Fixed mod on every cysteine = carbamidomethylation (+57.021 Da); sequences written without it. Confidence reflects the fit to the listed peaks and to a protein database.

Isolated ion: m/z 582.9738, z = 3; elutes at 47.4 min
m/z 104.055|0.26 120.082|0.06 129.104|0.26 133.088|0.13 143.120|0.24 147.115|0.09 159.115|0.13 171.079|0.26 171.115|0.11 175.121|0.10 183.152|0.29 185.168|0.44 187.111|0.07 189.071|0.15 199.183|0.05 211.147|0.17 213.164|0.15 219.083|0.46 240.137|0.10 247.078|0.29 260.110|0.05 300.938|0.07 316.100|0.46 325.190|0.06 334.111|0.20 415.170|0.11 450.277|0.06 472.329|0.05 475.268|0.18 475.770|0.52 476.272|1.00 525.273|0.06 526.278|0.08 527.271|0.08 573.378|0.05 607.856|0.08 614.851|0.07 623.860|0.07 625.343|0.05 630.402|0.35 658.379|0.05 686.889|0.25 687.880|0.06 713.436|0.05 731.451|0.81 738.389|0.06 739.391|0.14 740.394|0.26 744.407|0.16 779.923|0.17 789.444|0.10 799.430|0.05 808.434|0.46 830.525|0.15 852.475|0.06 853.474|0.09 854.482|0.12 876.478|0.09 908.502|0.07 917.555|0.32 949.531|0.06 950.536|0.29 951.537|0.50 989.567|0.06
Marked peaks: y1 = 175.121, y10++ = 607.856, y11++ = 658.379, y12++ = 686.889, y13++ = 744.407, y14++ = 779.923, y15++ = 808.434, b2 = 189.071, b3 = 260.110, y15-H2O++ = 799.430, imm M = 104.055
Top hit: MGADGTVLTLVNDRER (90%)
Error: +15.2 ppm
Measured neutral mass: 1745.900 Da
Probably co-isolated: DMSVTGTAILR (2+, m/z 582.32): b2 = 247.078, b3 = 334.111, y4 = 472.329, y5 = 573.378, y6 = 630.402, y7 = 731.451, y8 = 830.525, y9 = 917.555

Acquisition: Protein cleavage by trypsin. The mass spectrometer used was Q Exactive HF-X, with HCD as the fragmentation method.